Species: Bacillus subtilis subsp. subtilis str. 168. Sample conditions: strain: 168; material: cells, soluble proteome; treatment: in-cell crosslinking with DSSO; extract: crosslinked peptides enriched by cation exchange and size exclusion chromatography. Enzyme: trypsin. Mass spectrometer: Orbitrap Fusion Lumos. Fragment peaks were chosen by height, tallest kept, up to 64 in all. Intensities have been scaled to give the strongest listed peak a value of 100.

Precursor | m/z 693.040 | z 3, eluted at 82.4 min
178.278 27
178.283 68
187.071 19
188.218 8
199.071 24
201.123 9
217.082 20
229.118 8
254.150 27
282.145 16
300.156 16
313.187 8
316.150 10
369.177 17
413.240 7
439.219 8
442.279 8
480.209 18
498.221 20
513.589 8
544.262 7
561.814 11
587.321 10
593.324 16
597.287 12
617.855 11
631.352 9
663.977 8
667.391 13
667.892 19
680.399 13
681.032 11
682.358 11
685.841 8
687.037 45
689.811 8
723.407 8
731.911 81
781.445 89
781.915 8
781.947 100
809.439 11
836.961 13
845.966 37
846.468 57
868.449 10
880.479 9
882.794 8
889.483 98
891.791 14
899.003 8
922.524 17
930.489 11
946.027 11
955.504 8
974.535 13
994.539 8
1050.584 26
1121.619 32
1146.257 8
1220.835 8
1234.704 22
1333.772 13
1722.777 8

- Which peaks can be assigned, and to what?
  y5 680.399, y6 +E 809.439, y7 +I 922.524, y8 +Q 1050.584, y9 +A 1121.619, y10 +L 1234.704, y10 2+ 617.855, y11 +V 1333.772, y11 2+ 667.391, y12 2+ +E 731.911, y13 2+ +V 781.445, y14 2+ +E 845.966, y15 2+ +S 889.483, y15 3+ 593.324, y16 2+ +I 946.027, y17 2+ +G 974.535, b2 +EG 187.071, b3 +I 300.156, y14-H2O 2+ 836.961, y15-H2O 2+ 880.479, b3-H2O 282.145, b4-H2O 369.177, b5-H2O 498.221, b6-H2O 597.287, parent-H2O 3+ 687.037, internal SE-H2O 199.071, internal IS 201.123, internal SE 217.082, internal EV 229.118, internal LAQ 313.187, internal SEV 316.150, internal EVLA 413.240, y11 2+ M+1 667.892, y13 2+ M+1 781.947, y14 2+ M+1 846.468

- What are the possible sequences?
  {"EGISEVEVLAQIEYELKK": "99%"}